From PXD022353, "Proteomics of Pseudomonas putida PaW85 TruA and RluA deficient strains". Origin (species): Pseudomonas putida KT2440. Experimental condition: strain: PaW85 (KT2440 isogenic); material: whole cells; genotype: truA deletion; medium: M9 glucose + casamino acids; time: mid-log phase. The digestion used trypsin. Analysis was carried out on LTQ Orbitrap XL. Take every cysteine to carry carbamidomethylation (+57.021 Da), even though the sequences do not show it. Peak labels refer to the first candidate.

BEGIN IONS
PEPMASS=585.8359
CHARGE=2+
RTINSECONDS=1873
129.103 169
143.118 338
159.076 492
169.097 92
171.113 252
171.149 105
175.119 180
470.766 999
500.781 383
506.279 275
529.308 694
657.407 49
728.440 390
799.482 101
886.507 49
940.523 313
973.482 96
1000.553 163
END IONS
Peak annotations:
175.119: y1 +R
529.308: y5
657.407: y6 +K
728.440: y7 +A
799.482: y8 +A
886.507: y9 +S
1000.553: y10 +N
500.781: y10^2
171.113: b2 +AV
143.118: a2
159.076: SA internal
169.097: PA internal
Plausible peptides:
1. AVNSAAKPASVR, very likely, 90%
Calculated mass: 1169.6517 Da
Share of listed intensity explained: 62%
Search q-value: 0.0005
Measured neutral mass: 1169.657 Da
Order not shown by the fragments: A1-V2, P8-V11